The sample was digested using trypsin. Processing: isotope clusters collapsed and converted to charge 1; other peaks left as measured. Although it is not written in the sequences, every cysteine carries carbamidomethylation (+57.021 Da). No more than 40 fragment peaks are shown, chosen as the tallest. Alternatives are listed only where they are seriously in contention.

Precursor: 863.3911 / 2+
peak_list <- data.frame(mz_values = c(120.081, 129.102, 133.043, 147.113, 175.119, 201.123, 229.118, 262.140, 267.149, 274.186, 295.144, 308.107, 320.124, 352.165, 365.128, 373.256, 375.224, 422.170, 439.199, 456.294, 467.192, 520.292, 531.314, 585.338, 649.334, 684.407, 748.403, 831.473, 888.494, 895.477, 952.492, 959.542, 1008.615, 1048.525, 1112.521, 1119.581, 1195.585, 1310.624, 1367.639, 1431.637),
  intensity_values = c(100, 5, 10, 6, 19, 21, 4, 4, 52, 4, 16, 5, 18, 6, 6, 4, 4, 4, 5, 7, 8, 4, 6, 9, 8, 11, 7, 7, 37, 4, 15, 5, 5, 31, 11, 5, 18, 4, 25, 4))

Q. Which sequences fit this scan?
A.
- FFGDFCGFVEM(ox)VVR | 99%

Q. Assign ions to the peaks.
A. [(175.119, "y1"), (274.186, "y2"), (373.256, "y3"), (520.292, "y4"), (649.334, "y5"), (748.403, "y6"), (895.477, "y7"), (952.492, "y8"), (1112.521, "y9"), (1431.637, "y12"), (295.144, "b2"), (352.165, "b3"), (467.192, "b4"), (456.294, "y4-CH4SO"), (585.338, "y5-CH4SO"), (684.407, "y6-CH4SO"), (831.473, "y7-CH4SO"), (888.494, "y8-CH4SO"), (1048.525, "y9-CH4SO"), (1195.585, "y10-CH4SO"), (1310.624, "y11-CH4SO"), (1367.639, "y12-CH4SO"), (267.149, "a2"), (439.199, "a4"), (201.123, "internal VE-CO"), (229.118, "internal VE"), (308.107, "internal FC"), (320.124, "internal FGD"), (365.128, "internal FCG"), (120.081, "imm(F)"), (133.043, "imm(C(cam))")]

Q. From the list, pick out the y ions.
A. y1, y2, y3, y4, y5, y6, y7, y8, y9 and y12.